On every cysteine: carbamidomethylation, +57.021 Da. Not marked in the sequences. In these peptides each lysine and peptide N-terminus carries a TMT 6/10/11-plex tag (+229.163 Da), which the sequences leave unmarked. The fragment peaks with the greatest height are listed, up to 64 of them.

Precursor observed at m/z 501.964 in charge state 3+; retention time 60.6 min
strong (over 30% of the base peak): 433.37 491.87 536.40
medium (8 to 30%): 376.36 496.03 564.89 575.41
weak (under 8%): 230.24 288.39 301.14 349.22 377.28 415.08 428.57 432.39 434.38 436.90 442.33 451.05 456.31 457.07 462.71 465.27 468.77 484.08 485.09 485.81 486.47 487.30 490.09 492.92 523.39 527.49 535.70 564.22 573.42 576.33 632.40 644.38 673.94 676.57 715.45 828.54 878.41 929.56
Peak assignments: [(376.36, "y(1) +K"), (433.37, "y(2) +G"), (575.41, "y(4) +AA"), (676.57, "y(5) +T"), (715.45, "b(5)"), (828.54, "b(6) +L"), (415.08, "b(6)²⁺"), (929.56, "b(7) +T"), (465.27, "b(7)²⁺"), (536.40, "b(9)²⁺ +AA"), (564.89, "b(10)²⁺ +G"), (487.30, "y(3)-NH3"), (491.87, "b(8)-H2O²⁺"), (496.03, "prec-H2O³⁺"), (377.28, "y(1) M+1"), (434.38, "y(2) M+1"), (576.33, "y(4) M+1")]
Proposed sequence: N(deam)EVAALTAAGK [good, 95%]
Modified residues: deamidation on N1 | Calculated monoisotopic mass: 1502.8710 Da | Intensity explained: 86% | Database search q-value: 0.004 | Source protein: ATP synthase F(1) complex subunit gamma, mitochondrial (Atp5f1c, Q91VR2) | Residues: 116-126 | Stretches of unproven order: N1-A5

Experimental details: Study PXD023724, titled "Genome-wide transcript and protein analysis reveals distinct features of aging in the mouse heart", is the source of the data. Organism of origin: Mus musculus. Cross-sectional aging study of hearts from genetically diverse Diversity Outbred mice at 6, 12 and 18 months of age, combining transcriptome and TMT proteome data to find age-related changes and genetic loci modulating them. Ten mice of mixed age and sex were labelled per TMT 10-plex batch, and each batch was fractionated. Experimental condition: strain: Diversity Outbred; material: heart; mixed in run: 10 mice of ages 6, 12 and 18 months, both sexes. Proteolysis: trypsin. Acquired on Orbitrap Fusion with CID. Expect fragment mass errors of up to 0.5 m/z.